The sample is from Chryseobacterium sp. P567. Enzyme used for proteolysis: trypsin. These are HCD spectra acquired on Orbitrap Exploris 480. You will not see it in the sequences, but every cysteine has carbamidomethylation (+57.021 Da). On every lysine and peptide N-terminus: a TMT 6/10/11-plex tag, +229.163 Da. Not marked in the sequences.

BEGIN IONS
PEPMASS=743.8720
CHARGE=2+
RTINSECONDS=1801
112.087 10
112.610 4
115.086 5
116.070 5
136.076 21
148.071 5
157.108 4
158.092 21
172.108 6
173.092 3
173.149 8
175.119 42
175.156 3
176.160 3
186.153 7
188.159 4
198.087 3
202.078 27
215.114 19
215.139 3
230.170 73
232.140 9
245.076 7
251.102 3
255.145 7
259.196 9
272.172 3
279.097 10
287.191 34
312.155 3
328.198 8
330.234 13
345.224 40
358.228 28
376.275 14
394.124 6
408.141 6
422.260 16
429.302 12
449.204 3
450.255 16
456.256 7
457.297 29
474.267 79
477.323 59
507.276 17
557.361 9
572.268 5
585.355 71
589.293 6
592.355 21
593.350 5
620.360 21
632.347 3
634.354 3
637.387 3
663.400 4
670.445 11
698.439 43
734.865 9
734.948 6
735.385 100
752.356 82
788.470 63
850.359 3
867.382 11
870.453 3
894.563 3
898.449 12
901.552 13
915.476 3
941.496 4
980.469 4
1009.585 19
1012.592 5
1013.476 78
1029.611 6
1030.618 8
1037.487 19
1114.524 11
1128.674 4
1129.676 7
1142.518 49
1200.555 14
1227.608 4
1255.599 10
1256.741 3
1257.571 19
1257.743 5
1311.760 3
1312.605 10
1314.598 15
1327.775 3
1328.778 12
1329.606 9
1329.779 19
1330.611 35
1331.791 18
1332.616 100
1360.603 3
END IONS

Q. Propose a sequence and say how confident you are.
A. GYGLDYDELGR
Posterior probability: 0.99

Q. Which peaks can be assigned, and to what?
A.
m/z 112.087: R-NH3 immonium
m/z 136.076: Y immonium
m/z 157.108: y1-H2O
m/z 158.092: y1-NH3
m/z 175.119: y1
m/z 215.114: y2-NH3
m/z 230.170: whole tag
m/z 232.140: y2
m/z 245.076: int. DE
m/z 251.102: int. DY-CO
m/z 259.196: a1
m/z 279.097: int. DY
m/z 287.191: b1
m/z 328.198: y3-NH3
m/z 345.224: y3
m/z 394.124: int. DYD
m/z 408.141: int. YDE
m/z 422.260: a2
m/z 449.204: int. YGLD
m/z 450.255: b2
m/z 456.256: y4-H2O
m/z 474.267: y4
m/z 507.276: b3
m/z 572.268: y5-NH3
m/z 589.293: y5
m/z 620.360: b4
m/z 734.865: p-H2O^2
m/z 735.385: b5
m/z 752.356: y6
m/z 850.359: y7-NH3
m/z 867.382: y7
m/z 870.453: a6
m/z 898.449: b6
m/z 980.469: y8
m/z 1013.476: b7
m/z 1037.487: y9
m/z 1114.524: a8
m/z 1142.518: b8
m/z 1200.555: y10
m/z 1227.608: a9
m/z 1255.599: b9